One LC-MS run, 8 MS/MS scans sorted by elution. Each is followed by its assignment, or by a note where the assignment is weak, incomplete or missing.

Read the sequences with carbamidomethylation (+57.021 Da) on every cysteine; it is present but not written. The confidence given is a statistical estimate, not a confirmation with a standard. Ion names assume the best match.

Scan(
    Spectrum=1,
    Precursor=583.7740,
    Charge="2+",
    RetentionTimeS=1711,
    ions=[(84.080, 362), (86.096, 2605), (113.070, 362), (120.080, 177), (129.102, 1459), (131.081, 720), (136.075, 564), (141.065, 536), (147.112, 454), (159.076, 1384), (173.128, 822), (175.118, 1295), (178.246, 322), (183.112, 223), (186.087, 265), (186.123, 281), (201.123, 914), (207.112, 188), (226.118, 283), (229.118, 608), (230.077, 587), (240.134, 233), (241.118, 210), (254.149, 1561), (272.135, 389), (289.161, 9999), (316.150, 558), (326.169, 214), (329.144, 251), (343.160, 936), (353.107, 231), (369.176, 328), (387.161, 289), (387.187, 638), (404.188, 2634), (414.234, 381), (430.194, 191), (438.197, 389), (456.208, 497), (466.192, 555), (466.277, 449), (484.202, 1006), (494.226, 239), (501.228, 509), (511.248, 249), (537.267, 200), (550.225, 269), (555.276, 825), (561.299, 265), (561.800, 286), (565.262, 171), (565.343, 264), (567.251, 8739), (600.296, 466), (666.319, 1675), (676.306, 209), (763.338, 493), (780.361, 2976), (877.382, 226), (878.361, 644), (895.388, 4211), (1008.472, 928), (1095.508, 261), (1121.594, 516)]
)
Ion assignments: y1 +R 175.118, y2 +N 289.161, y3 +N(+0.98) 404.188, y4 +Y 567.251, y5 +V 666.319, y6 +N 780.361, y7 +D 895.388, y8 +L 1008.472, y9 +S 1095.508, b2 +AS 159.076, b4 +LD 387.187, b5 +N 501.228, b6 +V 600.296, y2-NH3 272.135, y3-NH3 387.161, y4-NH3 550.225, y6-NH3 763.338, y7-H2O 877.382, y7-NH3 878.361, b2-H2O 141.065, b3-H2O 254.149, b4-H2O 369.176, b5-NH3 484.202, a2 131.081, int SL-CO 173.128, int SL-H2O 183.112, int SL 201.123, int LD 229.118, int DN 230.077, int SLD 316.150, int DNV 329.144, int LDN 343.160, int SLDN 430.194, imm. L/I 86.096, imm. Y 136.075
ID: ASLDNVYN(+0.98)NR
How sure: secure
Modified residues: deamidation on N8; Intensity explained: 83%

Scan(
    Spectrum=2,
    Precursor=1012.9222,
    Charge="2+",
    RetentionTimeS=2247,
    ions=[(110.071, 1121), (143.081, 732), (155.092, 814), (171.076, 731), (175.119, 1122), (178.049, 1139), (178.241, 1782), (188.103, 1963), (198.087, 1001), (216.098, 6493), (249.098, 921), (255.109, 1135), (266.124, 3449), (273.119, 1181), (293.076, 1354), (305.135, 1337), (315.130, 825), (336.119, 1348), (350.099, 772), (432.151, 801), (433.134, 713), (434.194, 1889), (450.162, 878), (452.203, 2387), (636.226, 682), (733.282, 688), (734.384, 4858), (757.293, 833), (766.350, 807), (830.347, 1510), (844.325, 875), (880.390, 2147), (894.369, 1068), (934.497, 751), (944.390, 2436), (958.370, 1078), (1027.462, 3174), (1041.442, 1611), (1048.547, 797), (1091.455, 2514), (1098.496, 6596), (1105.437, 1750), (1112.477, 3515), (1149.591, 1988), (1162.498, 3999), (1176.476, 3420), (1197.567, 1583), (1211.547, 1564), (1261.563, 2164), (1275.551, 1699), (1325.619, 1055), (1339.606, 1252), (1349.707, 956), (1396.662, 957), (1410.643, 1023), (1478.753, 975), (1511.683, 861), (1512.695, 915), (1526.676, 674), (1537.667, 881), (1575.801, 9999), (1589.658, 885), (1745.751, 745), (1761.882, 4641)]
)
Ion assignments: y1 +R 175.119, y11 1275.551, y14 +DAQ 1589.658, b2 +NT 216.098, b3 +G 273.119, b2-H2O 198.087, b3-H2O 255.109, b7-NH3 733.282, a2 188.103
ID: NTGYDAQEAFNSGNSMYR
How sure: uncertain

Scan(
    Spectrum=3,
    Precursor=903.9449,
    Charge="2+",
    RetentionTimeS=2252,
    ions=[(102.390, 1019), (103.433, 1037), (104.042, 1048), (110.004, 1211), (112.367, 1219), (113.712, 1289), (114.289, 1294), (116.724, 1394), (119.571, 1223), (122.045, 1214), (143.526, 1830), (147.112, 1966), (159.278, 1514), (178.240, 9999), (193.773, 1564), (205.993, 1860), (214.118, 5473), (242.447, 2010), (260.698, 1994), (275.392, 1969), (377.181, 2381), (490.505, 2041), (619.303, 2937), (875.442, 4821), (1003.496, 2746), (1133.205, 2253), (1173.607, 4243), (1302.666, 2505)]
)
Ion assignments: y1 +K 147.112, y5 619.303, y7 +LE(+14.02) 875.442, y8 +Q 1003.496, y10 +GI 1173.607, b2 +VN 214.118, b3 +Y 377.181
ID: VNYEQGIQLE(+14.02)NETQK
How sure: probable
Modified residues: methylation on E10; Intensity explained: 37%

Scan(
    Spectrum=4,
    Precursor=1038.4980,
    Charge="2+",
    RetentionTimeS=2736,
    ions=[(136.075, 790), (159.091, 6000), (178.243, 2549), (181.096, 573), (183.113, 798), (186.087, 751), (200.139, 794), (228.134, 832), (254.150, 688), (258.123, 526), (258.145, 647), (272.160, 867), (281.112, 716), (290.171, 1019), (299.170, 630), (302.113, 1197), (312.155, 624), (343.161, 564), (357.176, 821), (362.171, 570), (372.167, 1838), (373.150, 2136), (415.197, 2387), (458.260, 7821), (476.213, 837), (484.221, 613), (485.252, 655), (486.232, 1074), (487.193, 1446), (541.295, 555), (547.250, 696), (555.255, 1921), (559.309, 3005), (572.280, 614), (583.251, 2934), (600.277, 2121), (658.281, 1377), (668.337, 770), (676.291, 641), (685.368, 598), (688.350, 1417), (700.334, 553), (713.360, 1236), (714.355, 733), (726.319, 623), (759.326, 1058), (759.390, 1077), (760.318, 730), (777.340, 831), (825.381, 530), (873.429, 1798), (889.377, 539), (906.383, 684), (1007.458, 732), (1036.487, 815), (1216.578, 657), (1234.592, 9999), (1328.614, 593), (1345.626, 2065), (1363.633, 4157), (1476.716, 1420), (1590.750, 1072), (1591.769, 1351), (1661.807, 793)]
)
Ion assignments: y2 +E(+14.02)K 290.171, y4 +PA 458.260, y5 +T 559.309, y6 +E 688.350, y7 +A 759.390, y8 +N 873.429, y9 +Y 1036.487, y11 +PT 1234.592, y12 +E 1363.633, y13 +I 1476.716, y14 +N 1590.750, y15 +A 1661.807, b3 +IDW 415.197, b4 +A 486.232, b5 +N 600.277, b6 +I 713.360, y2-H2O 272.160, y5-H2O 541.295, y11-H2O 1216.578, y12-H2O 1345.626, b5-NH3 583.251, b7-NH3 825.381, a5 572.280, a6 685.368, int AN 186.087, int NI-CO 200.139, int NI 228.134, int WA 258.123, int ANI 299.170, int DW 302.113, int PAE(+14.02) 312.155, int NIE 357.176, int PTY 362.171, int WAN 372.167, int DWA 373.150, int PTYN 476.213, int WANI 485.252, int DWAN 487.193, int PTYNA 547.250, int PTYNAE 676.291, imm. Y 136.075, imm. W 159.091
ID: IDWANIEPTYNAETPAE(+14.02)K
How sure: probable
Modified residues: methylation on E17; Intensity explained: 79%

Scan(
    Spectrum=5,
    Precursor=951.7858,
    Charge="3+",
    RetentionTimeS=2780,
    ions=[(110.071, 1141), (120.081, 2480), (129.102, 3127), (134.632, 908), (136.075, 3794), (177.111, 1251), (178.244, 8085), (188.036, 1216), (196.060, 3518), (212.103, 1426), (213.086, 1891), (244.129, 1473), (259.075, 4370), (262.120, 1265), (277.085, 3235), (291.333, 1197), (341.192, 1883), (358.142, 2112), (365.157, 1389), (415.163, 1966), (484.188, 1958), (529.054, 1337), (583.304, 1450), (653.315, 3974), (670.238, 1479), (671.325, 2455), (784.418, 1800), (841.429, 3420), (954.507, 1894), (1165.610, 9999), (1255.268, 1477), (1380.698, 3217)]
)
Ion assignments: y3 +HGK 341.192, y5 +W(+15.99)Q 671.325, y7 +GI 841.429, y8 +L 954.507, y10 +PN 1165.610, y10^2+ 583.304, y12 +SQ 1380.698, b2 +EM(+15.99) 277.085, y1-H2O 129.102, b2-CH4SO 213.086, b2-H2O 259.075, b3-H2O 358.142, b4-H2O 415.163, int PN 212.103, int VGS 244.129, imm. H 110.071, imm. F 120.081, imm. Y 136.075
ID: EM(+15.99)VGSVEQYSLSFSQPNLGIW(+15.99)QHGK
How sure: uncertain

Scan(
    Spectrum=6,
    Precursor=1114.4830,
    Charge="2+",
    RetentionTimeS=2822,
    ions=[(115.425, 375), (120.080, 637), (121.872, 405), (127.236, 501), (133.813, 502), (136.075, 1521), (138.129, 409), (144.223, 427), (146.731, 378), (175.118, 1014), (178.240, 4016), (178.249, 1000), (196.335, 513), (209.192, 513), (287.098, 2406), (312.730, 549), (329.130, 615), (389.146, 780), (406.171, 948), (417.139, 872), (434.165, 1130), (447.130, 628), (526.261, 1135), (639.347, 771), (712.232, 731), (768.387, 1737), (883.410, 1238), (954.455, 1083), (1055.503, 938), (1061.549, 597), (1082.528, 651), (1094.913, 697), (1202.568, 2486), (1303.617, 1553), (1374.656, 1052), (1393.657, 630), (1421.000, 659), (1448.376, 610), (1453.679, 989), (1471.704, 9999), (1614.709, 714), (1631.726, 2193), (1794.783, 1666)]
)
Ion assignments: y1 +R 175.118, y4 +SYT 526.261, y5 +I 639.347, y6 +E 768.387, y7 +D 883.410, y8 +A 954.455, y9 +T 1055.503, y10 +F 1202.568, y11 +T 1303.617, y12 +A 1374.656, y13 +P 1471.704, y14 +C 1631.726, y15 +Y 1794.783, b3 +GND 287.098, b4 +F 434.165, y13-H2O 1453.679, y14-NH3 1614.709, b4-NH3 417.139, a4 406.171, imm. F 120.080, imm. Y 136.075
ID: GNDFYCPATFTADEISYTR
How sure: secure
Modified residues: only the fixed ones; Intensity explained: 69%

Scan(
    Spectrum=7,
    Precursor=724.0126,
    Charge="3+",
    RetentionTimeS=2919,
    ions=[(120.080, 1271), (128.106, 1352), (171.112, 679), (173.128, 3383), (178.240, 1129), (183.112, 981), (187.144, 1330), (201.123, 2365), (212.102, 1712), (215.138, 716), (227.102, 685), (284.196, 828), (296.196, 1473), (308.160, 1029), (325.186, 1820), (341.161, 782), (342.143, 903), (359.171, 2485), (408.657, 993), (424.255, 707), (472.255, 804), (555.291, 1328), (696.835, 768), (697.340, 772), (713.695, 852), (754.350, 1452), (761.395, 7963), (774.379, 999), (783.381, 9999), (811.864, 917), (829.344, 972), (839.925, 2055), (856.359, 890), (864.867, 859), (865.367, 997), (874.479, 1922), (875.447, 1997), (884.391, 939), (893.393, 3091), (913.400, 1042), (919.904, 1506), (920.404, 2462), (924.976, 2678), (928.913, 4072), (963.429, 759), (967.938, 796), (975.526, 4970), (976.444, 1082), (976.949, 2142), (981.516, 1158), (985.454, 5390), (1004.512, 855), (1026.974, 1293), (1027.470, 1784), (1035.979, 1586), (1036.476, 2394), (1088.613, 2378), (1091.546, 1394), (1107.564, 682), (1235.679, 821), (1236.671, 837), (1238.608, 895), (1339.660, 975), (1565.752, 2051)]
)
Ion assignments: none
ID: unassigned

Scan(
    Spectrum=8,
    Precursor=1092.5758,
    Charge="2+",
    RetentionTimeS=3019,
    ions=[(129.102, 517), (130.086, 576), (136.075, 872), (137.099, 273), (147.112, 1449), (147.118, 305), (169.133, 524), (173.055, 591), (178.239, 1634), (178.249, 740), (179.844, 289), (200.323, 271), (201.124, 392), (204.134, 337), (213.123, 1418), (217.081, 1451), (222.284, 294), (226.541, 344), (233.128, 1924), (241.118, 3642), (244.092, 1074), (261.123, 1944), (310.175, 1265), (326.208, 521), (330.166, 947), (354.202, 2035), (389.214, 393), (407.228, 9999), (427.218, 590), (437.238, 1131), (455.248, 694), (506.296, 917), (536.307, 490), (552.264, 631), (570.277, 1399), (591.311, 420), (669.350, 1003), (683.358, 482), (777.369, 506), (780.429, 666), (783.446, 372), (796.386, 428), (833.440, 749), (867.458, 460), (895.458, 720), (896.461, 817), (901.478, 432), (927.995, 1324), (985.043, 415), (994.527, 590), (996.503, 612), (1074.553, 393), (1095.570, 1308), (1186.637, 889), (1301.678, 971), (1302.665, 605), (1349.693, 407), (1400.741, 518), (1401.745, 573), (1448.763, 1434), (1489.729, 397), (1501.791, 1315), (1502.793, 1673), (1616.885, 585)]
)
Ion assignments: y1 +K 147.112, y2 +Y 310.175, y3 +P 407.228, y4 +V 506.296, y9 1186.637, y10 +D 1301.678, y11 +V 1400.741, y12 +T 1501.791, y15^2+ +PE(+14.02)I 927.995, b2 +TD 217.081, b3 +L 330.166, b4 +P 427.218, b5 +E(+14.02) 570.277, b6 +I 683.358, y1-H2O 129.102, y1-NH3 130.086, y3-H2O 389.214, b5-H2O 552.264, int TV 201.124, int PE(+14.02)-CO 213.123, int PY-CO 233.128, int PE(+14.02) 241.118, int PY 261.123, int LPE(+14.02) 354.202, int PE(+14.02)IT 455.248, imm. Y 136.075, y11 isotope 1401.745, y12 isotope 1502.793
ID: TDLPE(+14.02)ITVDKD(+14.02)FLYVPYK
How sure: favoured
Other candidates: TDLPE(+14.02)ITVDK(+14.02)DFLYVPYK, outside chance
Same sequence; the site is what is uncertain.

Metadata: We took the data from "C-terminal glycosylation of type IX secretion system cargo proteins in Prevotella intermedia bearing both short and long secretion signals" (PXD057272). The sample was obtained from Prevotella intermedia ATCC 25611 = DSM 20706. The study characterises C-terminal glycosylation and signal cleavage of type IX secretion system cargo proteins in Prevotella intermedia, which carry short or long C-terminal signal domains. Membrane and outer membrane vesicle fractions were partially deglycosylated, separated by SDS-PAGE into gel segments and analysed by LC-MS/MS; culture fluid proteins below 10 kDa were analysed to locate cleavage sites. Recorded for this sample: strain: ATCC 25611; medium: brain-heart infusion and tryptic soy broth with hemin, vitamin K and cysteine; time: 24 h growth. Digestion enzyme: trypsin. Fragmentation: HCD; instrument: Orbitrap Fusion Lumos.